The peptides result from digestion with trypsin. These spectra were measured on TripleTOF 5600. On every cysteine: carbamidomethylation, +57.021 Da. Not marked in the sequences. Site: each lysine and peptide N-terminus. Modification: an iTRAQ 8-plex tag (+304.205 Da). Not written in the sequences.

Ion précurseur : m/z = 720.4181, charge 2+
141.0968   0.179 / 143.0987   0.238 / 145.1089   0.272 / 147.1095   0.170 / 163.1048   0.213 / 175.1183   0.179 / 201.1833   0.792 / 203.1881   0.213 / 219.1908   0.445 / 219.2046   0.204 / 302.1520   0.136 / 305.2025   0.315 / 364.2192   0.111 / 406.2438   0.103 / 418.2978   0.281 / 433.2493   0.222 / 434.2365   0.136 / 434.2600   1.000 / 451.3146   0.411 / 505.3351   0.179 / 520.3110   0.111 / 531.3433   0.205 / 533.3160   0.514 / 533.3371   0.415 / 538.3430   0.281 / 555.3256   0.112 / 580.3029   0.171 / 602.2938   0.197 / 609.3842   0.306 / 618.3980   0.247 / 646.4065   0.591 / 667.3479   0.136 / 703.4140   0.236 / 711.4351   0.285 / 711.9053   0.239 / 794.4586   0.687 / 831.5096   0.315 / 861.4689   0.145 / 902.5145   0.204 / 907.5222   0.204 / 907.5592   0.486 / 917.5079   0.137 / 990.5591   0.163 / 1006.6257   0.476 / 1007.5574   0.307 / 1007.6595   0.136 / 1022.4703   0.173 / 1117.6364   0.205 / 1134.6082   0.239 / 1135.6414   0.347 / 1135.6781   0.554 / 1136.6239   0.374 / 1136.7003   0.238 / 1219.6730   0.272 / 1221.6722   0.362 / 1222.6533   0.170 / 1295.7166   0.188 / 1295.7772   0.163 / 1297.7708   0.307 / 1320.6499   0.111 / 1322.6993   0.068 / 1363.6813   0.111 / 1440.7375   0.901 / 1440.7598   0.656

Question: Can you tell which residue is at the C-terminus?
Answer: K (lysine).

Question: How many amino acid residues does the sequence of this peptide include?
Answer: 8 residues in total.

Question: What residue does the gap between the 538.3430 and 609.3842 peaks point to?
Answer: Difference 71.0412, in line with alanine (A) (residue mass 71.0371).

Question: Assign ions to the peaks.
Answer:
y1 451.3146
y2 538.3430
y3 609.3842
y5 794.4586
y6 907.5592
y7 1006.6257
b1 434.2600
b2 533.3160
b3 646.4065
b4 703.4140
b6 902.5145
a2 505.3351
a3 618.3980
precursor-H2O^2+ 711.4351

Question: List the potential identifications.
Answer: EVLGQASK
Confidence in the match: 98%

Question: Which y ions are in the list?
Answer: y1, y2, y3, y5, y6 and y7.

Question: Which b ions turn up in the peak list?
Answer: b1, b2, b3, b4 and b6.

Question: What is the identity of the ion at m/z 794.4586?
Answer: m/z 794.4586 is y5: the last 5 residues (GQASK), charge 1+.

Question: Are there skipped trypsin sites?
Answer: None.